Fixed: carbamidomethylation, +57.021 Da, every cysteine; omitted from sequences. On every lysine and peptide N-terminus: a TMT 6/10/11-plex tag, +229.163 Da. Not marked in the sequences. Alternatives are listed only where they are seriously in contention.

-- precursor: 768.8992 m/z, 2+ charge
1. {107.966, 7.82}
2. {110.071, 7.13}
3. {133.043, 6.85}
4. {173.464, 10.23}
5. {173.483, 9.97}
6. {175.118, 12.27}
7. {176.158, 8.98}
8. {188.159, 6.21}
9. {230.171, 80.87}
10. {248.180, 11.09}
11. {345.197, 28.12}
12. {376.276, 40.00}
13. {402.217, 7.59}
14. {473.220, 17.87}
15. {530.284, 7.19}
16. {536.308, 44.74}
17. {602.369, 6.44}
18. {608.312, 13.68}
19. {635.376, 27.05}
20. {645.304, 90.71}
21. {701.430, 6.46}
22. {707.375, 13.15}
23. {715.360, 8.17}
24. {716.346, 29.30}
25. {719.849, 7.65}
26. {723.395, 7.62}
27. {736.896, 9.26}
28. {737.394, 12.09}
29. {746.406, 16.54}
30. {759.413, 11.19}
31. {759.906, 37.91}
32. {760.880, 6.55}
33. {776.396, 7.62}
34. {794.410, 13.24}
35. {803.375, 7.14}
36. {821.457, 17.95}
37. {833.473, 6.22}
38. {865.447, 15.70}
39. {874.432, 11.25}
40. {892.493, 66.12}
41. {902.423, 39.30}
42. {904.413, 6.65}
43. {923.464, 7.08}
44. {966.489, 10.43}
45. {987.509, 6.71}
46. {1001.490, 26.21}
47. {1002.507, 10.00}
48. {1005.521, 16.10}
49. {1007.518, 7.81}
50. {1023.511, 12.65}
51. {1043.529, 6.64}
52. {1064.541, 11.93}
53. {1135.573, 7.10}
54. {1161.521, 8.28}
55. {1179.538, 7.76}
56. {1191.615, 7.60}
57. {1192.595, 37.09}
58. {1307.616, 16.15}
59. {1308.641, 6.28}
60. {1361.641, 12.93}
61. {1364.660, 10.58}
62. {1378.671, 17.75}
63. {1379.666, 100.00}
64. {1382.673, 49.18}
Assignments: 376.276 y1+, 536.308 y2+, 635.376 y3+, 821.457 y4+, 892.493 y5+, 1007.518 y6+, 1064.541 y7+, 1135.573 y8+, 1192.595 y9+, 345.197 b1+, 402.217 b2+, 530.284 b4+, 645.304 b5+, 716.346 b6+, 902.423 b7+, 1001.490 b8+, 1161.521 b9+, 874.432 a7+, 133.043 imm(C(cam)), 230.171 tag ion
Leading candidate: DGAGN(+0.98)AWVCK (confidence 99%)
PTMs: deamidation on N5; Molecular formula: C61[13C]8H107N15[15N]2O20S; Theoretical neutral mass: 1535.7808 Da; Precursor error: +2.0 ppm; Share of listed intensity explained: 50%; Source protein: Carbonic anhydrase 1 (CAH1, P20507)

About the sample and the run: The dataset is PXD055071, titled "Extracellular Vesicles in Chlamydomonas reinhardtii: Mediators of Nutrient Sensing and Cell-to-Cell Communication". Taxonomy: Chlamydomonas reinhardtii. The peptides result from digestion with trypsin. Measured on Orbitrap Fusion (HCD).